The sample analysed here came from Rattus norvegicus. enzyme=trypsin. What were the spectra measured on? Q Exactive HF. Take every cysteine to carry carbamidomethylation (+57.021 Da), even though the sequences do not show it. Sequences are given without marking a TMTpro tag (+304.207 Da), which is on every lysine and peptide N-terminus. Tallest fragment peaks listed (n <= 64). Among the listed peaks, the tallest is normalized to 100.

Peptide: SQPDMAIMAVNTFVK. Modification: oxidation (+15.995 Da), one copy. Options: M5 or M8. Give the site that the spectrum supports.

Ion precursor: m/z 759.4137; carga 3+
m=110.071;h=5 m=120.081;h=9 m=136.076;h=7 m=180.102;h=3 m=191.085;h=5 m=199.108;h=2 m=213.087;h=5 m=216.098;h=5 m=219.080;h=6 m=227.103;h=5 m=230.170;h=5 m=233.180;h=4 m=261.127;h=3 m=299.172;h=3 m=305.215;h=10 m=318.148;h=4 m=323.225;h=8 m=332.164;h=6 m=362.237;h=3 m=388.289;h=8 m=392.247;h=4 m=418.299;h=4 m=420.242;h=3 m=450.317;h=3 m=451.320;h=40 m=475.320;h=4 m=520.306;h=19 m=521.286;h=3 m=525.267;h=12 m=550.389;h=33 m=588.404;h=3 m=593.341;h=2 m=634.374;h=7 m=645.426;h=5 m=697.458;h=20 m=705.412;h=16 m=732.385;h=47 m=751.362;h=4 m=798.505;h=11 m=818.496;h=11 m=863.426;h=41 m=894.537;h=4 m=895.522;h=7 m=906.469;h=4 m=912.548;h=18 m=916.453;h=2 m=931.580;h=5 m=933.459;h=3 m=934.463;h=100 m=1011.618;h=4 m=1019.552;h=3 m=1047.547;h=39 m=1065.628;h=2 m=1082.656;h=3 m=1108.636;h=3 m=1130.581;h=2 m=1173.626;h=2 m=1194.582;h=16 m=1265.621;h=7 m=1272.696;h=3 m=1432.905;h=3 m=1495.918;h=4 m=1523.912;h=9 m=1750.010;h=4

Modification at M8 explains b5 at 863.426, b6 at 934.463 and b7 at 1047.547; modification at M5 does not. Modification site M8, peptide SQPDMAIM[Oxidation]AVNTFVK.

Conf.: 0.99
Annotated peaks: 451.32 [y1 +K], 550.39 [y2 +V], 697.46 [y3 +F], 798.51 [y4 +T], 912.55 [y5 +N], 1011.62 [y6 +V], 1082.66 [y7 +A], 392.25 [b1 +S], 520.31 [b2 +Q], 732.39 [b4 +PD], 863.43 [b5 +M], 934.46 [b6 +A], 1047.55 [b7 +I], 1194.58 [b8 +M[Oxidation]], 1265.62 [b9 +A], 894.54 [y5-H2O], 895.52 [y5-NH3], 1065.63 [y7-NH3], 916.45 [b6-H2O], 1130.58 [b8-CH4SO], 906.47 [a6], 1019.55 [a7], 191.09 [int. M[Oxidation]A-CO], 213.09 [int. PD], 216.10 [int. NT], 219.08 [int. M[Oxidation]A], 261.13 [int. IM[Oxidation]], 318.15 [int. M[Oxidation]AV], 332.16 [int. AIM[Oxidation]], 120.08 [immonium F], 305.22 [tag ion]